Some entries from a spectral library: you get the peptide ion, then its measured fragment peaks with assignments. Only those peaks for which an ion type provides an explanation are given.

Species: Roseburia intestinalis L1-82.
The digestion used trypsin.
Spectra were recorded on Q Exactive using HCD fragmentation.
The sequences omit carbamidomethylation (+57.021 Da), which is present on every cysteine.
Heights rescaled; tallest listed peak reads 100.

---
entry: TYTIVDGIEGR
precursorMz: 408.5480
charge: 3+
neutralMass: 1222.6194
moz: [86.097,361.182,237.123,232.140,348.155,136.076,187.144,175.119,531.288,265.118,158.092,143.118,88.040,646.314,215.139,366.165,343.172,185.165,461.238,102.055,172.090,171.113,215.114,112.087,215.103,474.266,479.249,247.108,213.160,197.128,344.156]
relInt: [100,66,44,30,23,21,17,17,16,15,14,14,12,11,11,11,9,7,7,7,6,5,5,4,4,3,3,3,3,3,2]
label: ["L/I immonium","y3","a2","y2","b3-H2O","Y immonium","int(TI-CO)","y1","y5","b2","y1-NH3","int(GI-CO)","D immonium","y6","int(TI)","b3","y3-H2O","int(IV-CO)","b4-H2O","E immonium","y3-H2O²⁺","int(GI)","y2-NH3","R-NH3 immonium","int(VD)","y4","b4","b2-H2O","int(IV)","int(TI-H2O)","y3-NH3"]
Estimated probability: 0.99

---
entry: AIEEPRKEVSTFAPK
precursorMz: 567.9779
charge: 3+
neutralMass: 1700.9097
moz: [157.133,244.165,759.902,759.401,129.102,630.358,185.128,147.113,226.155,694.879,120.081,315.202,750.897,750.395,130.086,215.139,816.444,650.352,259.093,544.300,243.134,314.171,231.098,815.945]
relInt: [100,66,60,58,38,35,22,17,12,11,11,9,9,8,6,5,5,5,4,4,4,4,3,3]
label: ["a2","y2","y13²⁺+i","y13²⁺","y1-H2O","y11²⁺","b2","y1","y2-H2O","y12²⁺","F immonium","y3","y13-H2O²⁺+i","y13-H2O²⁺","y1-NH3","int(IE-CO)","y14²⁺+i","y6","int(EE)","y14³⁺","int(IE)","b3","int(EE-CO)","y14²⁺"]
Estimated probability: 0.99

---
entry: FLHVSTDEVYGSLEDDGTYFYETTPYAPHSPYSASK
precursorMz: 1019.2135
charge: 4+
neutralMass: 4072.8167
moz: [1304.629,1028.505,973.472,929.436,398.219,652.330,653.322,739.361,497.287,652.817,1191.568,1317.611,290.113,1044.510,1506.723,1405.676,800.394,283.144,311.139,1635.767,1335.623,899.917,1798.828,1313.565,1248.593,293.113,392.214,308.124,1000.515,332.160,1249.045,901.438,1945.895,1134.019,1054.983,584.318,876.419,1010.497,487.239,1207.575,703.341,514.756,305.182,955.463,1286.622,440.181,818.386]
relInt: [100,99,94,73,46,43,29,28,27,27,26,24,23,23,22,20,20,19,17,16,15,15,15,12,12,11,11,11,10,10,9,9,9,8,8,8,8,8,7,7,7,7,7,7,7,7,6]
label: ["y12","b9","y9","b8","b3","y6","y12²⁺+i","y7","b4","y12²⁺","b10","b12-H2O","int(YGS-H2O)","y10","y14","y13","b7","int(YF-CO)","int(YF)","y15","b12","y16²⁺","y16","y23²⁺","b11","int(YE)","y4","int(YGS)","a9","int(PYA)","y22²⁺","a8","y17","y20²⁺","y18²⁺","b5","y8","b9-H2O","y9²⁺","y11","y13²⁺","b9²⁺","y3","y9-H2O","y12-H2O","int(FYE)","y15²⁺"]
Estimated probability: 0.99